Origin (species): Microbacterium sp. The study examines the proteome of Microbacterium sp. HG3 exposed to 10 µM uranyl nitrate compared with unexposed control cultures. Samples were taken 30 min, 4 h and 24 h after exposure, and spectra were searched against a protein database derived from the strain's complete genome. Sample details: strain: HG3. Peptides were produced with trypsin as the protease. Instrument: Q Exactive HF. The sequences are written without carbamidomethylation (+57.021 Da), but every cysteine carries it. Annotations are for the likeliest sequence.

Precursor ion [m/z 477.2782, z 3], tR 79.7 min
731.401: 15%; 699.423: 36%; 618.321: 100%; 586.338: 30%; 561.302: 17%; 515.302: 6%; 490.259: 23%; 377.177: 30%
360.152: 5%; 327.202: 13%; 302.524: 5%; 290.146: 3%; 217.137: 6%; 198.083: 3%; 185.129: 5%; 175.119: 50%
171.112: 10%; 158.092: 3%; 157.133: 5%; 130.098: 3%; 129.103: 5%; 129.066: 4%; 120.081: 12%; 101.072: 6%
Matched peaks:
101.072  internal GA-28
129.066  internal GA
157.133  internal IA-28
158.092  y1-17
171.112  internal LG
175.119  y1
185.129  internal IA
290.146  y2
327.202  internal IAAA
360.152  y3-17
377.177  y3
490.259  y4
515.302  b5
561.302  y5
586.338  b6
618.321  y6
699.423  b7
731.401  y7
Peptide call: KMIAAALLGALSDR (confidence 0.99)
Modified residues: none
Molecular formula: C62H112N18O18S
Mass error: +0.3 ppm
Matched intensity: 91%
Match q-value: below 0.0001
Neutral mass: 1428.813 Da
Stretches of unproven order: K1-A5